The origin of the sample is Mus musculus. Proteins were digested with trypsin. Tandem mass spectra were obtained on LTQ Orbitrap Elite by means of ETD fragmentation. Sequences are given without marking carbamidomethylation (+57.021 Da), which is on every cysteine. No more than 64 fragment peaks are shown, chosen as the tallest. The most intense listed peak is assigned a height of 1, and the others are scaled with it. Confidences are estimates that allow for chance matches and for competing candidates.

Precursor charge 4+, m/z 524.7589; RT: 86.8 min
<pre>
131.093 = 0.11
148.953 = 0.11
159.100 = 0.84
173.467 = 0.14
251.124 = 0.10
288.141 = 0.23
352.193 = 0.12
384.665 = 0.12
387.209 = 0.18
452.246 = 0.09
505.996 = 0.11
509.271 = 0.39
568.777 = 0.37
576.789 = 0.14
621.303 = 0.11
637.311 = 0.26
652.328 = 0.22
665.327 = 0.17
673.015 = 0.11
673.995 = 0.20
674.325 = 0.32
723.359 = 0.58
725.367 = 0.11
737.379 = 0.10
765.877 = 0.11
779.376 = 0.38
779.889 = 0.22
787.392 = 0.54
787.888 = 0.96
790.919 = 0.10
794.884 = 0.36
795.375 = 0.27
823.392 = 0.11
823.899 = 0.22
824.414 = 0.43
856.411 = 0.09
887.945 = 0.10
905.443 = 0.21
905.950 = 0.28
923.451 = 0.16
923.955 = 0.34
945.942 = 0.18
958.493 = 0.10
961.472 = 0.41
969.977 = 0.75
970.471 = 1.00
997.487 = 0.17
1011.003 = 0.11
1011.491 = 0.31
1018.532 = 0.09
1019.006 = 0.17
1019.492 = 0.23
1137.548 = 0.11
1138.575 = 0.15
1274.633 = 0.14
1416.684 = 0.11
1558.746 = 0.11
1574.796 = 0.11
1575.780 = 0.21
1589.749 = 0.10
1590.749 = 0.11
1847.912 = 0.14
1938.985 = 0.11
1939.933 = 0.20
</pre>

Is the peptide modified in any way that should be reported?
No modification to report.

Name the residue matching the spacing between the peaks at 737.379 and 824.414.
Peak-to-peak difference 87.035; matches serine (S), residue mass 87.032.

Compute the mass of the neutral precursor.
2095.006 Da; that is (m/z − 1.00728) times 4.

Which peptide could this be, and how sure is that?
SFSLGDLSHSPQTAQHVER (99%)

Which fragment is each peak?
z1 at 159.100 | z2 at 288.141 | z3 at 387.209 | z5 at 652.328 | z6 at 723.359 | z10^2 at 568.777 | z14^2 at 794.884 | z15^2 at 823.392 | z17^2 at 923.451 | c4 at 452.246 | c5 at 509.271 | c7 at 737.379 | c8 at 824.414 | c9 at 961.472 | c12^2 at 637.311 | c15^2 at 787.392 | c17^2 at 905.443 | c18^2 at 969.977 | c2-H at 251.124 | c15^2 13C at 787.888 | z15^2 13C at 823.899 | c17^2 13C at 905.950 | z17^2 13C at 923.955 | c18^2 13C at 970.471

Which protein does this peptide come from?
Coiled-coil domain-containing protein 177 (Ccdc177, Q3UHB8), residues 301 to 319.

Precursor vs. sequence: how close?
Theoretical m/z 524.7593; mass error -0.9 ppm.

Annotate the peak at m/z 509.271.
The peak at m/z 509.271 is c5: the first 5 residues (SFSLG), charge 1+.

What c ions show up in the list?
c4, c5, c7, c8, c9, c12, c15, c17 and c18.